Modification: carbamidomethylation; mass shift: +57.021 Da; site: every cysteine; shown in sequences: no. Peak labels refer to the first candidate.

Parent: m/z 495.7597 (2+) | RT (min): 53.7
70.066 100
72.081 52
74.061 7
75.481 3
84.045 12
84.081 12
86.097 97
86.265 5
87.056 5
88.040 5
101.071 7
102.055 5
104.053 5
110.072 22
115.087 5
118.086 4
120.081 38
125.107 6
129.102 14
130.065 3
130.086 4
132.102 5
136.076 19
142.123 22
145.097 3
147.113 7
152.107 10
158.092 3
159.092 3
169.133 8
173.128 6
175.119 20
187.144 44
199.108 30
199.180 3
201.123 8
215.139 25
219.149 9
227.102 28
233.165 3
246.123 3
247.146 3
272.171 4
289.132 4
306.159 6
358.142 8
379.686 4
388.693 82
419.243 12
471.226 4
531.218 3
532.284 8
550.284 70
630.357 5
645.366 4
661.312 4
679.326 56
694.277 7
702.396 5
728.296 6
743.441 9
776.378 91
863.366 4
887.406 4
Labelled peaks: y1 175.119, y2 306.159, y3 419.243, y4 550.284, y5 679.326, y6 776.378, y6 2+ 388.693, b2 215.139, y1-NH3 158.092, y2-NH3 289.132, y5-H2O 661.312, y6-H2O 2+ 379.686, a2 187.144, internal TP 199.108, internal PE 227.102, internal PEM 358.142, internal PEML 471.226, immonium P 70.066, immonium T 74.061, immonium E-H2O 84.045, immonium L/I 86.097, immonium E 102.055, immonium M 104.053
First choice: LTPEMLMR
Reliability: almost certain
Mods: none; Formula: C42H75N11O12S2; Calculated mass: 989.5038 Da; Intensity explained: 67%; Bonds covered: 6 of 7; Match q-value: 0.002; Source protein: Kallistatin (SERPINA4, P29622); Taxon: Homo sapiens; Measured neutral mass: 989.505 Da; Peptide ends: one end was not made by the enzyme

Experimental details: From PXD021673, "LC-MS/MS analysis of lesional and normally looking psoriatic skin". The sample material stems from Homo sapiens. Conditions of this sample: material: healthy skin; clinical group: healthy volunteer. Enzyme used for proteolysis: trypsin. Measured on Q Exactive (HCD).